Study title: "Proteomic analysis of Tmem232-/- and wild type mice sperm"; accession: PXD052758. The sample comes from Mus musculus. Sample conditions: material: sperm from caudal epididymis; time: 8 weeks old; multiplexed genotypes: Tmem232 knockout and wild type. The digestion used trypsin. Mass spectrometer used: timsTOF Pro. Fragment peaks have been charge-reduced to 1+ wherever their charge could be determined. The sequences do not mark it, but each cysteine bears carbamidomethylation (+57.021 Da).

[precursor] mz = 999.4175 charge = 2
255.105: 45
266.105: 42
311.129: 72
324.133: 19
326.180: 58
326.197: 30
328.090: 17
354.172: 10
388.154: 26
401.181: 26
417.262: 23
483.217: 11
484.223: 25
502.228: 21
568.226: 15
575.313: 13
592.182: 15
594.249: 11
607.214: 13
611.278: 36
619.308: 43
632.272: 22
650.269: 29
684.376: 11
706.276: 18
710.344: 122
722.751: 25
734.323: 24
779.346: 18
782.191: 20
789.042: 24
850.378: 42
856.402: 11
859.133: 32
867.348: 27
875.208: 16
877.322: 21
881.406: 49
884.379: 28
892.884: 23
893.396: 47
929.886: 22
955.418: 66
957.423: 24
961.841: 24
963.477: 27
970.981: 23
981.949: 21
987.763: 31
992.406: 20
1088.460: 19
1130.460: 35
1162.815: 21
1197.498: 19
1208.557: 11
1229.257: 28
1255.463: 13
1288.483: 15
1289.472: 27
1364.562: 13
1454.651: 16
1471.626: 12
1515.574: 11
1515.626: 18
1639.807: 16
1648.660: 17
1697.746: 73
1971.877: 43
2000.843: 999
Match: (+26.02)-NNVEQVCCSFECQAAR
Probability: 0.40
Not ruled out: nothing close
Measured neutral mass: 1996.820 Da
Labelled peaks: 734.323 -> y6+; 881.406 -> y7+; 1288.483 -> y10+; 1515.626 -> y12+; 255.105 -> b2+; 354.172 -> b3+; 483.217 -> b4+; 611.278 -> b5+; 710.344 -> b6+; 594.249 -> b5-NH3+; 326.180 -> a3+